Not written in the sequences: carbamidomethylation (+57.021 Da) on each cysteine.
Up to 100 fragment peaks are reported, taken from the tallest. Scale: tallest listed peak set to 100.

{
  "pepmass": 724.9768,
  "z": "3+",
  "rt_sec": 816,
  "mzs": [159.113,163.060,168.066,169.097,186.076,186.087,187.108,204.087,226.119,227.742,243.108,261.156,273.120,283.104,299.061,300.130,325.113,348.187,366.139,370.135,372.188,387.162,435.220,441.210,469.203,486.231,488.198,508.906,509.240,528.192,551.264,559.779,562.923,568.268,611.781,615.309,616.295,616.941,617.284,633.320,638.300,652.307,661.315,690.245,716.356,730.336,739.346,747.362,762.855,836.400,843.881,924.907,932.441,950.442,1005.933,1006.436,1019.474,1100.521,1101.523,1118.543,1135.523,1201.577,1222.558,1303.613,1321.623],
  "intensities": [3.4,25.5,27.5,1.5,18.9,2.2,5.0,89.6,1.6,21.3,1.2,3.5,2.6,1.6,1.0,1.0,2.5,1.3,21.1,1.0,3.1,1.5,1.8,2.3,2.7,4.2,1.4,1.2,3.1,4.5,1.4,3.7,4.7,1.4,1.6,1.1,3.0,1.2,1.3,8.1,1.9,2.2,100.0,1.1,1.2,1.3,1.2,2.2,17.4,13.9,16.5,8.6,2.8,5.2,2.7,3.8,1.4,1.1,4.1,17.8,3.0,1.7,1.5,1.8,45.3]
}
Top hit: VSGQNPTSSN(HexNAc2Hex4)K
Confidence: strong
PTMs: an N-glycan of composition HexNAc2Hex4 on N10; Elemental formula: C84H141N17O49; Share of listed intensity explained: 81%; Cleavages seen: 7 of 10; Measured neutral mass: 2171.909 Da; Residues whose order the peaks leave open: G3-Q4, P6-T7, N10-K11
Explained peaks:
m/z 159.113: a2
m/z 168.066: ox HexNAc-2H2O
m/z 169.097: b2-H2O
m/z 186.076: ox HexNAc-H2O
m/z 186.087: int. GQ
m/z 187.108: b2
m/z 204.087: ox HexNAc
m/z 226.119: b3-H2O
m/z 243.108: int. QN
m/z 261.156: y2
m/z 273.120: int. SGQ
m/z 300.130: int. GQN
m/z 348.187: y3
m/z 366.139: ox HexHexNAc
m/z 372.188: b4
m/z 387.162: int. SGQN
m/z 435.220: y4
m/z 441.210: Y1+++
m/z 469.203: b5-NH3
m/z 486.231: b5
m/z 508.906: Y2+++
m/z 528.192: ox Hex2HexNAc
m/z 559.779: Y0++
m/z 562.923: Y3+++
m/z 615.309: y6-H2O
m/z 616.295: y6-NH3
m/z 616.941: Y4+++
m/z 633.320: y6
m/z 661.315: Y1++
m/z 730.336: y7-NH3
m/z 747.362: y7
m/z 762.855: Y2++
m/z 843.881: Y3++
m/z 924.907: Y4++
m/z 932.441: y9
m/z 1005.933: Y5++
m/z 1006.436: Y5++ 13C
m/z 1019.474: y10
m/z 1118.543: Y0
m/z 1321.623: Y1

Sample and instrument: Enzyme used for proteolysis: trypsin. Fragmentation mode: HCD.